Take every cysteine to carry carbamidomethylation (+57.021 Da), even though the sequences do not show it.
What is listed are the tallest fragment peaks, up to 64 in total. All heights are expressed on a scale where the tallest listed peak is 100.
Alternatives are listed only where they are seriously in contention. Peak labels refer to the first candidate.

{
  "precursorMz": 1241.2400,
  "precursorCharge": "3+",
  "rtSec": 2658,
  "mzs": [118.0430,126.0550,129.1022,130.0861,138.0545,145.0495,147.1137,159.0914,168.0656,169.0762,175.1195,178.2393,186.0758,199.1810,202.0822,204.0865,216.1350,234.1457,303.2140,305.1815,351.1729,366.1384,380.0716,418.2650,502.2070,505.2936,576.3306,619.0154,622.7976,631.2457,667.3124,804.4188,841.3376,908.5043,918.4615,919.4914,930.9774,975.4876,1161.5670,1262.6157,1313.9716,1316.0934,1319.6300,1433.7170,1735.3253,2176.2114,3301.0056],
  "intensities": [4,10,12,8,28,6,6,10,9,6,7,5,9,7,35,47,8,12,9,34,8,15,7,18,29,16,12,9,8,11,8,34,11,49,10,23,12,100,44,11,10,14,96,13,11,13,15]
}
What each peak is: 147.11 (y1 +K); 234.15 (y2 +S); 305.18 (y3 +A); 418.27 (y4 +L); 505.29 (y5 +S); 576.33 (y6 +A); 804.42 (y9 +GGN); 918.46 (y10 +N); 975.49 (y11 +G); 1161.57 (y12 +W); 1262.62 (y13 +T); 1319.63 (y14 +G); 202.08 (b2 +NS); 502.21 (b4 +NW); 631.25 (b5 +E); 129.10 (y1-18); 130.09 (y1-17); 216.14 (y2-18); 622.80 (y13-18(2+)); 159.09 (imm W)
Assignment: NSNWESSASKPVSGWGEGGQNEIGTWGNGGNASLASK at M+1 (85%)
Modifications: none
Elemental formula: C157H234N48O58
Theoretical neutral mass: 3719.6837 Da
Bonds covered: 15 of 36
From protein: Trinucleotide repeat-containing gene 6B protein (TNRC6B, Q9UPQ9)
Protein positions: 758-794
Protein's organism: Homo sapiens
Residues whose order the peaks leave open: N1-S2, N3-W4, S6-I23, G29-N31

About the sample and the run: Organism(s): Homo sapiens. The proteins underwent trypsin digestion. Peptide fragmentation: HCD.